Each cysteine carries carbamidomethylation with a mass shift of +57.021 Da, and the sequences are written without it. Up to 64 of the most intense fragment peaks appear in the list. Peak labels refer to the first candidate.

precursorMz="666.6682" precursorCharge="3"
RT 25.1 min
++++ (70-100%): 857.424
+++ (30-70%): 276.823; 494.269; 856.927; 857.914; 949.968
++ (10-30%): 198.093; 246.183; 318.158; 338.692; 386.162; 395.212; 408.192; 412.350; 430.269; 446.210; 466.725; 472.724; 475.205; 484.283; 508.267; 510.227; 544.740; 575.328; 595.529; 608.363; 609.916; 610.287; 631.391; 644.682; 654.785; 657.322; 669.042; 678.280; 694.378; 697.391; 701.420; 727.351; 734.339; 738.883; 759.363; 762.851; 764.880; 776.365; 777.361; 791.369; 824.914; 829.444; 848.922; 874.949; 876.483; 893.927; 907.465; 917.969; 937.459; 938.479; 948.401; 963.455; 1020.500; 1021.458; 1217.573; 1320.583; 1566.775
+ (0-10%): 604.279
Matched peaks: 246.183 y2, 338.692 y6-H2O 2+, 430.269 y4-CH4SO, 472.724 b9-H2O 2+, 484.283 b5, 494.269 y4, 694.378 y6, 701.420 y7-CH4SO, 824.914 y16-CH4SO 2+, 856.927 y16 2+, 857.424 y16 2+ isotope, 917.969 y18-CH4SO 2+, 937.459 y9, 949.968 y18 2+
Best hit: VSVPTHPEDVGDASLTM(+15.99)VK
Reliability: 90%
Alternatives: nothing close
Monoisotopic mass: 1996.9776 Da
Cleavages seen: 7 of 18
Neutral mass: 1996.983 Da
Residues the ladder does not order: S2-V3, P4-T5, H6-V10, G11-A13, S14-L15, T16-M17, V18-K19

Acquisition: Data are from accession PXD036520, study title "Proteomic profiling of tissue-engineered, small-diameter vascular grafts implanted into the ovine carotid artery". The sample was obtained from Ovis aries. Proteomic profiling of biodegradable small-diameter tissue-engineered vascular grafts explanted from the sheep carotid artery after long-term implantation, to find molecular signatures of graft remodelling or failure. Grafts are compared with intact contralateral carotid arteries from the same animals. Proteolysis was carried out with trypsin. The data come from timsTOF Pro.